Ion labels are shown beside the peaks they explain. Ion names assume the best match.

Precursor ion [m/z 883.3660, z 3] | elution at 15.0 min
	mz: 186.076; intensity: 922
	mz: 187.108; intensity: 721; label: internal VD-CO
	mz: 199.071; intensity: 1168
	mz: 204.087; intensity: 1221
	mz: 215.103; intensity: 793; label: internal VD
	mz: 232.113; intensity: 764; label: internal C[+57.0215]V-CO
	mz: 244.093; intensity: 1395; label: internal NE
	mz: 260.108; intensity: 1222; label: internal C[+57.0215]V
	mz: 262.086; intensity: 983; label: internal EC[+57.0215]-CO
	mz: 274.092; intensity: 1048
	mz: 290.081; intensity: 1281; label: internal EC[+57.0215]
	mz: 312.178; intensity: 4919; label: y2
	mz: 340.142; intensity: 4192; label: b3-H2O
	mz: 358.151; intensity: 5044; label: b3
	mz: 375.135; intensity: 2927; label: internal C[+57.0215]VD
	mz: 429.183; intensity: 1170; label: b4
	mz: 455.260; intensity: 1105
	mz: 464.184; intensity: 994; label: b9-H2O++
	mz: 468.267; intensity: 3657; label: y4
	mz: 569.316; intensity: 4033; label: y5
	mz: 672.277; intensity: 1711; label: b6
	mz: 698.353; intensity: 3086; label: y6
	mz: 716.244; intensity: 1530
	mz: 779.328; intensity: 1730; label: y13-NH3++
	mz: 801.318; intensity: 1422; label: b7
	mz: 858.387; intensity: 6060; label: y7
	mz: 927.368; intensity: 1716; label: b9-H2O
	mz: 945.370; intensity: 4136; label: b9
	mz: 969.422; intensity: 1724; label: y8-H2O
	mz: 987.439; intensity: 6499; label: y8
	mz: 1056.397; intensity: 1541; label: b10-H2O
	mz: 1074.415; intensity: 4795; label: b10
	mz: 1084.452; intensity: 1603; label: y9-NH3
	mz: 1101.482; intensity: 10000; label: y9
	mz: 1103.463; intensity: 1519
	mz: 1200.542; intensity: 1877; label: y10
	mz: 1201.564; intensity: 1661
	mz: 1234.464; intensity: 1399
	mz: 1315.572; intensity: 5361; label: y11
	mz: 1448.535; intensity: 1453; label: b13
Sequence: GYHANEEGSEC[+57.0215]VDVNEC[+57.0215]ETGVHR
Match confidence: firm
Calculated mass: 2647.0663 Da
Precursor mass error: +3.7 ppm
Matched intensity: 88%
Bond coverage: 15 of 22
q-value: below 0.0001
Source protein: Fibulin-2 (Fbln2, P37889)
Organism: Mus musculus
Measured neutral mass: 2647.076 Da

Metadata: Sample organism: Mus musculus. The study asks how glucose availability shapes the cargo of extracellular vesicles released by gastric cancer cells. GAN-KP mouse gastric cancer cells were cultured in normal glucose, high glucose or long-term high glucose (a model of chronic diabetes), and EVs from the conditioned media were profiled by proteomics and transcriptomics. The protease here was trypsin. Recorded on Q Exactive.